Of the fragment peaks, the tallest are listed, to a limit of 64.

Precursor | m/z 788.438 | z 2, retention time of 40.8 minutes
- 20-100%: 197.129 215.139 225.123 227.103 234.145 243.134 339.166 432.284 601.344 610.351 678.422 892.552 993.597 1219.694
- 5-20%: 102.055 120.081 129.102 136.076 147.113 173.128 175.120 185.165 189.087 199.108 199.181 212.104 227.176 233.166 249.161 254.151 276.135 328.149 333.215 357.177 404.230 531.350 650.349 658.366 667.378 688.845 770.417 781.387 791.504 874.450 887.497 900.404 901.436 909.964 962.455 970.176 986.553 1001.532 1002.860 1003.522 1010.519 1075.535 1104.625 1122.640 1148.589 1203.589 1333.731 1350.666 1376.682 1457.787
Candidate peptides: {"ELNPETTLFVVVSK": "99%"}
Chemical formula: C72H118N16O23; Intensity explained: 70%; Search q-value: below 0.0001; Protein: Glucose-6-phosphate isomerase (pgi, F0REV5); Position in protein: 196-209
Peak assignments: y1 = 147.113, y2 = 234.145, y3 = 333.215, y4 = 432.284, y5 = 531.350, y6 = 678.422, y7 = 791.504, y8 = 892.552, y9 = 993.597, y10 = 1122.640, y11 = 1219.694, y11++ = 610.351, y12 = 1333.731, y12++ = 667.378, b2 = 243.134, b3 = 357.177, y1-H2O = 129.102, y10-H2O = 1104.625, y11-H2O++ = 601.344, y12-H2O++ = 658.366, b2-H2O = 225.123, b3-H2O = 339.166, a1 = 102.055, a2 = 215.139, internal-PE-CO = 199.108, internal-NP = 212.104, internal-PE = 227.103, internal-PET = 328.149, immonium F = 120.081

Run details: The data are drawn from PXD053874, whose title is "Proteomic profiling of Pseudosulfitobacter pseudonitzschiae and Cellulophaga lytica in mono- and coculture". Organisms in this study: Cellulophaga lytica and Pseudosulfitobacter pseudonitzschiae. Sample conditions: material: cells from agar colonies; medium: RMAR agar (1.2% agar). Digestion protease: trypsin. The instrument in this experiment was Orbitrap Exploris 480; ions were fragmented by HCD.